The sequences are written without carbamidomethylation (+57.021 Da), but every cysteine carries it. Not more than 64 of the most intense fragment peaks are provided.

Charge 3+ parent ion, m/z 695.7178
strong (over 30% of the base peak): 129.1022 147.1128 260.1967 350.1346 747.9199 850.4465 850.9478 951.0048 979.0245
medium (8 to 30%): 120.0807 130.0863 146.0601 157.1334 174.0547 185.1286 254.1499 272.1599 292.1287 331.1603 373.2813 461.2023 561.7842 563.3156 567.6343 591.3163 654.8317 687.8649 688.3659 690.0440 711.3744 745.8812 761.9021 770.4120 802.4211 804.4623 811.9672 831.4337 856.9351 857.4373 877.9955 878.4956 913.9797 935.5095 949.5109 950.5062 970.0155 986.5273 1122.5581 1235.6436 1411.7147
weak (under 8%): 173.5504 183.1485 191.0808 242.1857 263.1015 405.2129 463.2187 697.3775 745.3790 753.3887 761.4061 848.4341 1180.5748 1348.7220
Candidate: KSDFIPYRDSVLTW[+3.9949]LLK
Reliability: very likely, 90%
Close rivals: n/a
Mods: oxidation to kynurenine on W14
Calculated monoisotopic mass: 2084.1306 Da
Precursor error: +0.5 ppm
Share of listed intensity explained: 54%
Backbone bonds with an ion: 13 of 16
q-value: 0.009
Taxon: Homo sapiens
Precursor neutral mass: 2084.132 Da
Order not fixed by the main ion series: Y7-D9, S10-V11
Peak annotations:
147.1128 y1
260.1967 y2
373.2813 y3
747.9199 y12++
804.4623 y13++
877.9955 y14++
935.5095 y15++
979.0245 y16++
331.1603 b3
591.3163 b5
688.3659 b6
1122.5581 b9
561.7842 b9++
654.8317 b11++
711.3744 b12++
761.9021 b13++
856.9351 b14++
970.0155 b16++
129.1022 y1-H2O
130.0863 y1-NH3
242.1857 y2-H2O
461.2023 b4-NH3
753.3887 b13-NH3++
563.3156 a5
690.0440 precursor-NH3+++
350.1346 SDF internal
405.2129 LTW[+3.9949] internal
463.2187 SDFI internal
120.0807 immonium F
857.4373 b14++ isotope
878.4956 y14++ isotope

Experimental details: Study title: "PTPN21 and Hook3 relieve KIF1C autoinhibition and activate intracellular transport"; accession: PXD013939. The sample was obtained from Homo sapiens. Experimental condition: material: purified recombinant KIF1C-GFP; treatment: none (KIF1C alone); salt: 150 mM NaCl. Enzymatic digestion was performed using trypsin. The peptides were measured on Orbitrap Fusion.